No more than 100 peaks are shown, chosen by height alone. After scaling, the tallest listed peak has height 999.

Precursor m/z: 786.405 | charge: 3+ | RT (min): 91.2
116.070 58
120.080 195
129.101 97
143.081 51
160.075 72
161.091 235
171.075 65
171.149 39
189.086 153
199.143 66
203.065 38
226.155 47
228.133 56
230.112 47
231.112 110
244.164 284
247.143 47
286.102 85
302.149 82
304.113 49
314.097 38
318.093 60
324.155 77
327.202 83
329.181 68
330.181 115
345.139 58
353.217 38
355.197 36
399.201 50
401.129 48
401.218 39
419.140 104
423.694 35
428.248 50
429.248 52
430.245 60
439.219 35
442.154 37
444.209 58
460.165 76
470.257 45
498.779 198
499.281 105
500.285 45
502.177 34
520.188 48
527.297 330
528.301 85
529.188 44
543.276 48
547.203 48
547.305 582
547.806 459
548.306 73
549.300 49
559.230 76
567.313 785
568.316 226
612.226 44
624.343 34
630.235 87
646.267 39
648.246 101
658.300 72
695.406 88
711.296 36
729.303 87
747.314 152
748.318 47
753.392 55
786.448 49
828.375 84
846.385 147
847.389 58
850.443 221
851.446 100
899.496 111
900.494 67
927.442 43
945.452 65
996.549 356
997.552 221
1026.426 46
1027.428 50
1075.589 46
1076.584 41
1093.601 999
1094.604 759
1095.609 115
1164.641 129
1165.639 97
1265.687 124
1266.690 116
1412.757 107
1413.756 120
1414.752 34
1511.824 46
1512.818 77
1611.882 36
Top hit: TSDDTGAVVVFTAPPGFKPPEPK, 99%
Mods: none
Formula: C108H165N25O34
Explained intensity: 84%
Bond coverage: 17 of 22
Observed mass: 2356.193 Da
Fragment matches: y2 = 244.164; y4 = 470.257; y5 = 567.313; y6 = 695.406; y8 = 899.496; y9 = 996.549; y9 2+ = 498.779; y10 = 1093.601; y10 2+ = 547.305; y11 = 1164.641; y12 = 1265.687; y13 = 1412.757; y14 = 1511.824; b2 = 189.086; b3 = 304.113; b4 = 419.140; b5 = 520.188; b7 = 648.246; b8 = 747.314; b9 = 846.385; b10 = 945.452; y1-H2O = 129.101; y2-H2O = 226.155; y3-H2O = 355.197; y5-H2O = 549.300; y10-H2O = 1075.589; y12-H2O 2+ = 624.343; b2-H2O = 171.075; b3-H2O = 286.102; b4-H2O = 401.129; b5-H2O = 502.177; b7-H2O = 630.235; b8-H2O = 729.303; b9-H2O = 828.375; b10-H2O = 927.442; a2 = 161.091; int(VV-CO) = 171.149; int(VV) = 199.143; int(SD) = 203.065; int(GAV) = 228.133; int(TGA) = 230.112; int(VF) = 247.143; int(PGF) = 302.149; int(SDD) = 318.093; int(PPE) = 324.155; int(GAVV) = 327.202; int(TGAV) = 329.181; int(DTGA) = 345.139; int(PPGF) = 399.201; int(PGFK) = 430.245; int(PPGFK) = 527.297; immonium F = 120.080; y9 2+ iso1 = 499.281; int(PPGFK) iso1 = 528.301; y10 2+ iso1 = 547.806; y10 2+ iso2 = 548.306; y5 iso1 = 568.316; b8 iso1 = 748.318; b9 iso1 = 847.389; y8 iso1 = 900.494; y9 iso1 = 997.552; y10-H2O iso1 = 1076.584; y10 iso1 = 1094.604; y10 iso2 = 1095.609; y11 iso1 = 1165.639; y12 iso1 = 1266.690; y13 iso1 = 1413.756; y13 iso2 = 1414.752; y14 iso1 = 1512.818

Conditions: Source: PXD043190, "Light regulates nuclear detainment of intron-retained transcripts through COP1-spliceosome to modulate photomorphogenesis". The sample was taken from Arabidopsis thaliana. Experimental condition: genotype: DCS3 overexpression (HA tag); treatment: immunoprecipitation bait DCS3 (HA tag). Enzymatic digestion was performed using trypsin. Instrument = Orbitrap Fusion; fragmentation = HCD.